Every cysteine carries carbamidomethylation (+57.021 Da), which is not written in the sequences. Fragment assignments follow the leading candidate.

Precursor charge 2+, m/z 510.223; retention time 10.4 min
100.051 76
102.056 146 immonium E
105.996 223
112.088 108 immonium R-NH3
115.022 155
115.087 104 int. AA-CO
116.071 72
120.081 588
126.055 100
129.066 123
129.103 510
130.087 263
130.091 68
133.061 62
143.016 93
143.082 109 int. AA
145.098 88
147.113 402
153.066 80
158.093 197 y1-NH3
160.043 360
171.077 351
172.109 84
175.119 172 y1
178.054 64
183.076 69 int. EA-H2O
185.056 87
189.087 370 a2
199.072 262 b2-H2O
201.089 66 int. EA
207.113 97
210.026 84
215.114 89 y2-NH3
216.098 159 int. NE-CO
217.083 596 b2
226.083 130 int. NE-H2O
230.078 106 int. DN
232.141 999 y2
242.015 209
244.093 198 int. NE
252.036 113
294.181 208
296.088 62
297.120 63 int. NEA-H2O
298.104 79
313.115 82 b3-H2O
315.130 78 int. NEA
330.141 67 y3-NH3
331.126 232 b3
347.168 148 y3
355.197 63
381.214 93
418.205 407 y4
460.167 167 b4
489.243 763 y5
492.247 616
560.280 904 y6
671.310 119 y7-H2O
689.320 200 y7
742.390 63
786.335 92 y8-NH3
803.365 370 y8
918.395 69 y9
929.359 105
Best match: TDNEAAADGR - 0.99
PTMs: none
Chemical formula: C38H62N14O19
Intensity explained: 58%
Bonds covered: 9 of 9
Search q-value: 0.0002
Residues whose order the peaks leave open: none

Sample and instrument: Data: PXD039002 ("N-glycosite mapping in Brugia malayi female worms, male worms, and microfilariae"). Origin (species): Brugia malayi. The sample: material: whole worms; time: adult male; treatment: PNGase F deglycosylation in 18O water; extract: total tryptic peptides (no enrichment). Protease for the digest: trypsin. Data were collected on Q Exactive.